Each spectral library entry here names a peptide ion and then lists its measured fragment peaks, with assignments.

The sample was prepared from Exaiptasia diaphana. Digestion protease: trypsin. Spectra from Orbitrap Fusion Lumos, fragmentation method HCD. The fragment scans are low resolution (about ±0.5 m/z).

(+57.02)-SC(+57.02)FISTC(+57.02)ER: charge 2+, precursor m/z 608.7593
117.0,199 = a1;
120.1,444 = Imm-F;
129.1,672;
130.0,209;
136.0,460;
143.1,330;
147.0,267;
162.1,437;
175.1,380 = y1;
196.0,221;
199.1,221;
200.1,179;
201.1,216;
215.1,241;
219.1,254;
242.1,316;
243.1,254;
244.1,184;
246.1,288;
247.1,204;
277.1,189 = a2;
283.1,548 = y4++;
284.1,268;
305.1,314 = b2;
311.1,306;
440.2,237;
441.1,210;
446.2,238;
452.1,288 = b3;
479.2,190;
480.3,196;
496.2,238;
559.2,216;
560.2,247;
565.2,223 = y4 or b4;
567.3,188;
576.3,460;
581.3,368;
590.3,213;
591.3,269;
600.0,242;
652.2,801 = y5;
653.2,297 = y5 isotope;
674.3,183;
688.4,185;
689.3,238;
765.3,723 = y6;
766.3,261 = y6 isotope;
775.3,546;
776.3,704;
777.3,259;
847.2,221;
887.3,231;
904.4,357;
905.3,830;
906.3,278;
912.3,1000 = y7;
913.4,592;
946.3,192;
947.4,198;
975.4,206;
989.4,214;
1068.3,312;
1078.4,326
Probability: 0.85